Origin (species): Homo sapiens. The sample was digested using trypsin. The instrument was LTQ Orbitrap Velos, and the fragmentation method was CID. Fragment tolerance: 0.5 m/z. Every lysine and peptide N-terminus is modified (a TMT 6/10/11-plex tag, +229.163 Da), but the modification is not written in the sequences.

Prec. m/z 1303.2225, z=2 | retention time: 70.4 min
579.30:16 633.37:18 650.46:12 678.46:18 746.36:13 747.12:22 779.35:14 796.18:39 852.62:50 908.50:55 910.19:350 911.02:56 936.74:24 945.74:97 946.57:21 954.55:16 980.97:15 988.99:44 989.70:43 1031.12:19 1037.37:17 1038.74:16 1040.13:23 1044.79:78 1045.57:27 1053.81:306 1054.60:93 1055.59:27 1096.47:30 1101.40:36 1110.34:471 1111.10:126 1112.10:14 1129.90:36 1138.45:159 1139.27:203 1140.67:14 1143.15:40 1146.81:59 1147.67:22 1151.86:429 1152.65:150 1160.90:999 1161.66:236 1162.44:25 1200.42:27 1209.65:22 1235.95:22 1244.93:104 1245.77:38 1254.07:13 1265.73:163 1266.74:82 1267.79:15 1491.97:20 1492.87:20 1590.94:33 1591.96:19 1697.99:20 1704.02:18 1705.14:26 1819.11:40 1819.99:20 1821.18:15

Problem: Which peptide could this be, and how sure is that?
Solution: {"TFTVTEKPEVIDASELTPAV": "very high, 99%"}

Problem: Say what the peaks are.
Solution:
1697.99,y14+
1138.45,y19++
908.50,b6+
1265.73,b7+
1491.97,b9+
1590.94,b10+
1704.02,b11+
852.62,b11++
1819.11,b12+
910.19,b12++
945.74,b13++
1053.81,b15++
1110.34,b16++
1160.90,b17++
1244.93,b19++
1096.47,y11-H2O+
1151.86,b17-H2O++
1266.74,b7+ isotope
1492.87,b9+ isotope
1591.96,b10+ isotope
1819.99,b12+ isotope

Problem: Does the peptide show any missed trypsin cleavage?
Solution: Count: 0.

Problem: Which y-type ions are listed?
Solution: y14 and y19.

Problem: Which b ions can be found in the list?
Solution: b6, b7, b9, b10, b11, b12, b13, b15, b16, b17 and b19.